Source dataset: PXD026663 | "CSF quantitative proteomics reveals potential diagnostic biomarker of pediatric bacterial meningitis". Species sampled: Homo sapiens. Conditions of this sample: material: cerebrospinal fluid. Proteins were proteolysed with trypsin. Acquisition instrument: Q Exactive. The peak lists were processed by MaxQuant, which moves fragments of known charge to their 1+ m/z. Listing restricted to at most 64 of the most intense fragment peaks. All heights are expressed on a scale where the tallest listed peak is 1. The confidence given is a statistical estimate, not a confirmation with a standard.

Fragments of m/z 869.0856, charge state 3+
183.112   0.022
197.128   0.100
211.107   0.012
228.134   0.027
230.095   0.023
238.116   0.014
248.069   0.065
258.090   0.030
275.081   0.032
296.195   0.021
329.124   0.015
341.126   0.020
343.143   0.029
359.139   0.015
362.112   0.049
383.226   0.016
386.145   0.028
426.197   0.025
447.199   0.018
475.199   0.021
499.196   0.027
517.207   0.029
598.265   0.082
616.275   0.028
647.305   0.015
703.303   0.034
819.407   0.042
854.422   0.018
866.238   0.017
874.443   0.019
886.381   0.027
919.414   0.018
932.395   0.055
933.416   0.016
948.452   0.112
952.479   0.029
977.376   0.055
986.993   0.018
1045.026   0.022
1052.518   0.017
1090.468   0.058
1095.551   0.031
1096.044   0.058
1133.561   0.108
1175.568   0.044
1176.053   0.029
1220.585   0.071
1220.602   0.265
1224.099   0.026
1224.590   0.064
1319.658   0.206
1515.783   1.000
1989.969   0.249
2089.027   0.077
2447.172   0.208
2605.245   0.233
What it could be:
1. [+57.0215]-TPC[+57.0215]TVSC[+57.0215]NIPVVSGKEC[+57.0215]EEIIR (good)
Modified residues: carbamidomethylation on the N-terminus, carbamidomethylation on C3, carbamidomethylation on C7 and carbamidomethylation on C17
Formula: C107H181N31O38S3
Theoretical neutral mass: 2604.2346 Da
Mass error: +0.1 ppm
Backbone bonds with an ion: 13 of 21
Protein: Fibrinogen beta chain (FGB, P02675)
Protein positions: 225-246
Precursor neutral mass: 2604.235 Da
Residues whose order the peaks leave open: C7-N8, P10-V11, G14-K15, C17-R22
Assignments: 1515.783 = y13, 1220.602 = y10, 1989.969 = y17, 2605.245 = parent, 2447.172 = y21, 1319.658 = y11, 948.452 = y7, 1133.561 = y9, 197.128 = int(PV), 598.265 = b5-H2O, 2089.027 = y18, 248.069 = int(SC[+57.0215]), 1224.590 = y21++ isotope, 1096.044 = y19++ isotope, 1090.468 = b9, 977.376 = b8, 362.112 = int(SC[+57.0215]N), 1175.568 = y20++, 819.407 = y6, 703.303 = b6, 275.081 = int(C[+57.0215]N), 1095.551 = y19++, 258.090 = int(PC[+57.0215]), 517.207 = b4, 616.275 = b5, 228.134 = a2, 499.196 = b4-H2O, 1224.099 = y21++, 230.095 = int(PC[+57.0215]-CO), 1045.026 = y18++, 475.199 = int(SC[+57.0215]NI), 296.195 = int(PVV), 341.126 = int(PC[+57.0215]T-H2O), 986.993 = y17-NH3++, 383.226 = int(PVVS), 359.139 = int(PC[+57.0215]T), 238.116 = b2-H2O